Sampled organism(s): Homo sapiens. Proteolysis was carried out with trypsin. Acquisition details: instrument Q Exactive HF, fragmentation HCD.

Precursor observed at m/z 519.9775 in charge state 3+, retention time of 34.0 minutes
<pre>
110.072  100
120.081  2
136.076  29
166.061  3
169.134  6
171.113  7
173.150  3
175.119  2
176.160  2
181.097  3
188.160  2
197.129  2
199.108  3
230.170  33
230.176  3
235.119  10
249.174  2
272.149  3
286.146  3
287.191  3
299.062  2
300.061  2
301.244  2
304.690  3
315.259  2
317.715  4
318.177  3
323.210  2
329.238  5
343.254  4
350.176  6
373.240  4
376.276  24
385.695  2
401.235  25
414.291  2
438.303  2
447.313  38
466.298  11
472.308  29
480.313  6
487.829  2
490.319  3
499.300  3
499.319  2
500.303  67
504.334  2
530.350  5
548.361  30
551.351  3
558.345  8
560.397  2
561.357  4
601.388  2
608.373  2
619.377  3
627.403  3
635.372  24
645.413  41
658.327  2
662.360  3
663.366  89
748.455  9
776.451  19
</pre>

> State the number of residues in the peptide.
A total of 10 residues.

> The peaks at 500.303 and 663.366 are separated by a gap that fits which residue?
Between the peaks lies a gap of 163.063, matching tyrosine (Y), for which the residue mass is 163.063.

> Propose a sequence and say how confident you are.
(tmt)-GNVYIHPTAK(tmt)
Confidence: 99%

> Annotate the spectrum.
ion	m/z
y1	376.276
y2	447.313
y3	548.361
y4	645.413
y4 2+	323.210
b1	287.191
b2	401.235
b3	500.303
b4	663.366
b5	776.451
y3-H2O	530.350
y4-H2O	627.403
a2	373.240
a3	472.308
a4	635.372
a5	748.455
int. PT-CO	171.113
int. PT-H2O	181.097
int. PT	199.108
int. HP	235.119
H immonium	110.072
Y immonium	136.076
intact tag	230.170

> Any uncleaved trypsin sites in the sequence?
There are none.

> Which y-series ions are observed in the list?
y1, y2, y3 and y4.